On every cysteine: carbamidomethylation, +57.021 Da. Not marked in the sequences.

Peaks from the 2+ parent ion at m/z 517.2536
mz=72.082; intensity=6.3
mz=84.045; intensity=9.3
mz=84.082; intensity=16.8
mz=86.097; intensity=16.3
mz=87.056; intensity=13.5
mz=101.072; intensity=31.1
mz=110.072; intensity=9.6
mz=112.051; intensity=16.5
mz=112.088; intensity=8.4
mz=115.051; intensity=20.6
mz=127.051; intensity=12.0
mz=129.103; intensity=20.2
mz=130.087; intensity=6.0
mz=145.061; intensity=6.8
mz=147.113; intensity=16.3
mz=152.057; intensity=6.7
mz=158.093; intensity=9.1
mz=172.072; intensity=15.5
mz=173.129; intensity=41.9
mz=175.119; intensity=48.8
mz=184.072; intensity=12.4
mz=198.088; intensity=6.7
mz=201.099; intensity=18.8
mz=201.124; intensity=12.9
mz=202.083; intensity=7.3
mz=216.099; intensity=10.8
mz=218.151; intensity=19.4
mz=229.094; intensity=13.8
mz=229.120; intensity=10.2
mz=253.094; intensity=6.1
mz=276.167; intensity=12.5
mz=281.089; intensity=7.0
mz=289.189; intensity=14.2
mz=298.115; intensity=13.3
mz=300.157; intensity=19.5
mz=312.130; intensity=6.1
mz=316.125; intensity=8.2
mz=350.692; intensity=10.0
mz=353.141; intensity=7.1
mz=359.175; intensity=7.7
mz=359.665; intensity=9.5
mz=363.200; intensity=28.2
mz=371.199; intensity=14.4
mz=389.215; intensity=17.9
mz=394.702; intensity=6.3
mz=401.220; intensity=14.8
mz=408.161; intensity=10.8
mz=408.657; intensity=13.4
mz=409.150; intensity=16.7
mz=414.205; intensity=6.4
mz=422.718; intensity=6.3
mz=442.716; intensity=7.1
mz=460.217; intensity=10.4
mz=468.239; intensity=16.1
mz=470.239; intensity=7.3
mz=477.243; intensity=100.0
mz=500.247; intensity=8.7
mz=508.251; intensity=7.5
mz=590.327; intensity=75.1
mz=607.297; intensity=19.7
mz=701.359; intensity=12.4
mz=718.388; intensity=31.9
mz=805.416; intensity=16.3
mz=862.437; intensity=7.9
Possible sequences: {"GGGGSQINSTR": "high, 99%"}
Monoisotopic mass: 1032.4948 Da | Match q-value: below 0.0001 | Protein match: mRNA decay activator protein ZFP36L2 (ZFP36L2, P47974) | Order not shown by the fragments: none
Ion assignments: Imm-Q-17 at 84.045; Imm-L/I at 86.097; a2 at 87.056; Imm-Q at 101.072; Imm-R-17 at 112.088; b2 at 115.051; GS-18 internal at 127.051; GS internal at 145.061; y1-17 at 158.093; b3 at 172.072; y1 at 175.119; NS-18 internal at 184.072; SQ-18 internal at 198.088; a4 at 201.099; NS internal at 202.083; SQ internal at 216.099; b4 at 229.094; y2 at 276.167; b5-18 at 298.115; b5 at 316.125; y6-18^2+ at 350.692; y3 at 363.200; y7-17^2+ at 394.702; y8-18^2+ at 422.718; y4-17 at 460.217; y4 at 477.243; parent-18^2+ at 508.251; y5 at 590.327; y6-17 at 701.359; y6 at 718.388; y7 at 805.416; y8 at 862.437

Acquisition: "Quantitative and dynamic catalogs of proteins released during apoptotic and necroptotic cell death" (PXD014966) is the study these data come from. Source species: Homo sapiens. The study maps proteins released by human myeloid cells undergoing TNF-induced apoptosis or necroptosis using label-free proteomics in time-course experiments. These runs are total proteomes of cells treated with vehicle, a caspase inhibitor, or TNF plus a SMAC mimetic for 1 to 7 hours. Proteolytic enzyme: trypsin. Precursor fragmentation: HCD.